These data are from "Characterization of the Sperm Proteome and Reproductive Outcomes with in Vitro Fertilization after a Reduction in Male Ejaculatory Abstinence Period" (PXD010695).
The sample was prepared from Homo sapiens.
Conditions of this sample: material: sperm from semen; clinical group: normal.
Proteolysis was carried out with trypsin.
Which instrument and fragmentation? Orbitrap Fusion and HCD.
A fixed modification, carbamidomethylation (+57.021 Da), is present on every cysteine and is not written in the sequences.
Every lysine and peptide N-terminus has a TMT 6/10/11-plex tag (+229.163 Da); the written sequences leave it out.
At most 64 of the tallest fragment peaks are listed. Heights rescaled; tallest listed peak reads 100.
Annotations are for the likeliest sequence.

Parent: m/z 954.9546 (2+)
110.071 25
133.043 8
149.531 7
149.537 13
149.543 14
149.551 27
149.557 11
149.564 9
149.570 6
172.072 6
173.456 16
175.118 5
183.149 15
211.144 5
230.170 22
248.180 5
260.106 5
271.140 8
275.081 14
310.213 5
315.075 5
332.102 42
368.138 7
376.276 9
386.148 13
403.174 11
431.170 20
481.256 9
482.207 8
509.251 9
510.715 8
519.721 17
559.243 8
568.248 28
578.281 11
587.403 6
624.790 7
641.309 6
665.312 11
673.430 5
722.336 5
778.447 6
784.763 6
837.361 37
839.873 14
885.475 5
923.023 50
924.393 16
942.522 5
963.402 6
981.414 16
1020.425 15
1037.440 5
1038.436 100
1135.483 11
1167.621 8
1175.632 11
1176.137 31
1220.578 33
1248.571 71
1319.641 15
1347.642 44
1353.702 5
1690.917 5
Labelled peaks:
- 578.28: b3 +STC
- 665.31: b4 +S
- 722.34: b5 +G
- 837.36: b6 +D
- 924.39: b7 +S
- 981.41: b8 +G
- 1038.44: b9 +G
- 1135.48: b10 +P
- 1248.57: b11 +L
- 1347.64: b12 +V
- 963.40: b8-H2O
- 1020.43: b9-H2O
- 1220.58: a11
- 1319.64: a12
- 271.14: internal NGV
- 310.21: internal PLV
- 332.10: internal CNG
- 431.17: internal VCNG
- 641.31: internal PLVCNG
- 133.04: immonium C(cam)
- 230.17: tag ion
Best match: STCSGDSGGPLVCNGVL, very strong
Elemental formula: C74[13C]4H130N21[15N]O29S2
Mass error: +1.4 ppm
Explained intensity: 51%
Organism: Homo sapiens
Termini: one end was not made by the enzyme